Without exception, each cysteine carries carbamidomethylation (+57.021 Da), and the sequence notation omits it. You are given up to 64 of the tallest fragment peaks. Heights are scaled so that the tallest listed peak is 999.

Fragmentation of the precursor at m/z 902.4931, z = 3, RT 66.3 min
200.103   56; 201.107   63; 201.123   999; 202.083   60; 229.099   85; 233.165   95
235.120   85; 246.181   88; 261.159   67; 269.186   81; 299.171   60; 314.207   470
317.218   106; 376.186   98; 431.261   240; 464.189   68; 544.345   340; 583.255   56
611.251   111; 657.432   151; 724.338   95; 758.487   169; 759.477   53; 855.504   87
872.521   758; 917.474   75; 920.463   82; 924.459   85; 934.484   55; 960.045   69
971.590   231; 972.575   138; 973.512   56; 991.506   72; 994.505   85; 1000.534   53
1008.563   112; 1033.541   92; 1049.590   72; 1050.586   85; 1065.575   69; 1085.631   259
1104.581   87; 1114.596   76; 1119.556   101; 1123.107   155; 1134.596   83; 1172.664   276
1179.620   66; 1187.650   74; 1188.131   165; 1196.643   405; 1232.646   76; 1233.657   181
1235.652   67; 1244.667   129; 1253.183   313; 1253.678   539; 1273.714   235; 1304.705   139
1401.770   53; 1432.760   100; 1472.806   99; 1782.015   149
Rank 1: SIIFDNPHPIVAQTSNVNTILNAVK
Reliability: 0.99
Modified residues: none
Calculated monoisotopic mass: 2704.4548 Da
Precursor error: +1.0 ppm
Share of listed intensity explained: 79%
Bonds covered: 19 of 24
Protein: Apolipophorin (PSYICH_LOCUS3168, A0A9P0CET2)
Residues: 276-300
Protein's organism: Psylliodes chrysocephalus
Measured neutral mass: 2704.457 Da
Fragment annotation: 200.10 = internal AQ, 201.12 = b2, 202.08 = internal SN, 233.17 = internal IF-CO, 235.12 = internal PH, 246.18 = y2, 261.16 = internal IF, 299.17 = internal VAQ, 314.21 = b3, 317.22 = y3, 376.19 = internal IFD, 431.26 = y4, 464.19 = internal DNPH, 544.35 = y5, 657.43 = y6, 855.50 = y8-NH3, 872.52 = y8, 917.47 = b17^2, 924.46 = b8, 960.05 = y18^2, 971.59 = y9, 1008.56 = y19^2, 1085.63 = y10, 1114.60 = y21-NH3^2, 1123.11 = y21^2, 1134.60 = b10, 1172.66 = y11, 1188.13 = y22-NH3^2, 1196.64 = y22^2, 1233.66 = b11, 1244.67 = y23-NH3^2, 1253.18 = y23^2, 1253.68 = y23^2+i, 1273.71 = y12, 1304.71 = b12, 1401.77 = y13, 1432.76 = b13, 1472.81 = y14, 1782.02 = y17

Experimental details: Source species: Psylliodes chrysocephalus. Recorded for this sample: material: whole body, adult females (pool of 4). Digestion of the proteins employed trypsin. Instrument = Q Exactive; fragmentation = HCD.